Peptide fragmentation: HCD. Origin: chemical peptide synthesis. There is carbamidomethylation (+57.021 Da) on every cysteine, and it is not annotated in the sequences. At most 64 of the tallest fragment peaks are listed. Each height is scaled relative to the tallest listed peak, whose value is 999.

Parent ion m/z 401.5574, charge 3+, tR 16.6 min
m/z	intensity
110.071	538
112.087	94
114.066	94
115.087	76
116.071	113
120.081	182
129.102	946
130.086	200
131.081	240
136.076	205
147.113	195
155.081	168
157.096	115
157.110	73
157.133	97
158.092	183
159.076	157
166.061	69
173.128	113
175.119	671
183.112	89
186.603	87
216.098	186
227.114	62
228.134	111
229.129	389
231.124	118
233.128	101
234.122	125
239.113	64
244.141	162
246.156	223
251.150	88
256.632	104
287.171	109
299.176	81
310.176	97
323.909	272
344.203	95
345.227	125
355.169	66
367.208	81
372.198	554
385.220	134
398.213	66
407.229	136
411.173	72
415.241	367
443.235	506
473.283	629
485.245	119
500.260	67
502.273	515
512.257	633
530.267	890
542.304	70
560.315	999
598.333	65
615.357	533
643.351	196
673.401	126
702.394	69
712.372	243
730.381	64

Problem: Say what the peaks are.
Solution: y6 = 560.315, GV-28 internal = 129.102, b5 = 530.267, y1 = 175.119, b5-18 = 512.257, y5 = 473.283, b3 = 372.198, a6 = 615.357, a5 = 502.273, b4 = 443.235, y2-17 = 229.129, a4 = 415.241, b7-18 = 712.372, AS-28 internal = 131.081, y2 = 246.156, b6 = 643.351, SQ internal = 216.098, y1-17 = 158.092, b2 = 244.141, AS internal = 159.076, y9-18^2+ = 407.229, y4-17 = 385.220, y7 = 673.401, y3 = 345.227, GV internal = 157.096, AGV internal = 228.134, b5-18^2+ = 256.632, a3 = 344.203, imm. R-17 = 112.087, b3^2+ = 186.603, y6-18 = 542.304, a7 = 702.394, b3-17 = 355.169, b7 = 730.381, b2-17 = 227.114

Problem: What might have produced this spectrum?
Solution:
1) RSQASLSAGVAR (99%)